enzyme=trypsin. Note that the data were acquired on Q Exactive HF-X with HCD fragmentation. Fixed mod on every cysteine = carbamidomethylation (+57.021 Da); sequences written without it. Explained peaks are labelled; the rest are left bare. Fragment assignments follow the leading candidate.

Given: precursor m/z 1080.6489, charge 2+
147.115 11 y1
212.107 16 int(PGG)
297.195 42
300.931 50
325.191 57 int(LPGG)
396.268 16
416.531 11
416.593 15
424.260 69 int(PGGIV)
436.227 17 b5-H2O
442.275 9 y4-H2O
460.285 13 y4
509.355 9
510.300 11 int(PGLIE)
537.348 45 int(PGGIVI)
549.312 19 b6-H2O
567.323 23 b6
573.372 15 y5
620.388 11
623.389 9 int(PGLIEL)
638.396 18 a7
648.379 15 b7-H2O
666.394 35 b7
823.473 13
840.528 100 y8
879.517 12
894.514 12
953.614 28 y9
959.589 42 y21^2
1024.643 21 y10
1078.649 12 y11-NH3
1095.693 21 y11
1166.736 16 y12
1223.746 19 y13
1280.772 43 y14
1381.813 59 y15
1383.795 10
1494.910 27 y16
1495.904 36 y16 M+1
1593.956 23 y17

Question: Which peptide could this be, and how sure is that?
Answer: ELPGGIVITGGAAALPGLIELAK [0.99]

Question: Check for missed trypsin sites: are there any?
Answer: No missed sites.